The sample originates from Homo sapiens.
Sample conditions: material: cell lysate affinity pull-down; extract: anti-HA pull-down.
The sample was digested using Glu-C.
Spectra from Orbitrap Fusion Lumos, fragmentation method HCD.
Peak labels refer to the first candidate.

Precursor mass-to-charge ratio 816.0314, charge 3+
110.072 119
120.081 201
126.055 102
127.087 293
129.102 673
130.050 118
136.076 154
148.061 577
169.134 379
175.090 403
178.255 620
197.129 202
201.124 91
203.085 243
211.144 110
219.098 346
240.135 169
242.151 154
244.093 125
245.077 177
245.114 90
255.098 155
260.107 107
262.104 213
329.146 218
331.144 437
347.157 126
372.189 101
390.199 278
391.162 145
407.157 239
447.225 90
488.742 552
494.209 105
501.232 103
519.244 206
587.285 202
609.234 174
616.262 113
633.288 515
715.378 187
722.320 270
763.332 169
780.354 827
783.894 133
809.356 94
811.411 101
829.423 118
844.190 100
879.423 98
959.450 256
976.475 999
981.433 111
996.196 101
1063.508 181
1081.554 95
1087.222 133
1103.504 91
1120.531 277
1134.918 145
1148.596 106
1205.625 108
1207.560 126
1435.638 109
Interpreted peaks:
148.061 y1 +E
262.104 y2 +N
390.199 y3 +K
519.244 y4 +E
633.288 y5 +N
780.354 y6 +F
879.423 y7 +V
976.475 y8 +P
488.742 y8++
1063.508 y9 +S
1120.531 y10 +G
1207.560 y11 +S
1435.638 y14 +GGN
203.085 b2 +AM
331.144 b3 +Q
494.209 b4 +Y
609.234 b5 +D
722.320 b6 +L
809.356 b7 +S
130.050 y1-H2O
244.093 y2-H2O
245.077 y2-NH3
372.189 y3-H2O
501.232 y4-H2O
616.262 y5-NH3
763.332 y6-NH3
959.450 y8-NH3
1103.504 y10-NH3
175.090 a2
169.134 int PV-CO
197.129 int PV
201.124 int LS
260.107 int MQ
329.146 int SGSP
347.157 int STTG
391.162 int FNE
407.157 int QYD
587.285 int PVFNE
715.378 int PVFNEK
120.081 imm(F)
136.076 imm(Y)
Sequences that fit:
1) AMQYDLSTTGGNSGSPVFNEKNE [99%]
Modifications: none; Monoisotopic mass: 2445.0754 Da; Precursor mass error: -1.3 ppm; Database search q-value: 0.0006; From protein: Glutamyl endopeptidase (sspA, P0C1U8); Taxon: Staphylococcus aureus; Precursor neutral mass: 2445.072 Da; Residues whose order the peaks leave open: A1-M2, G10-N12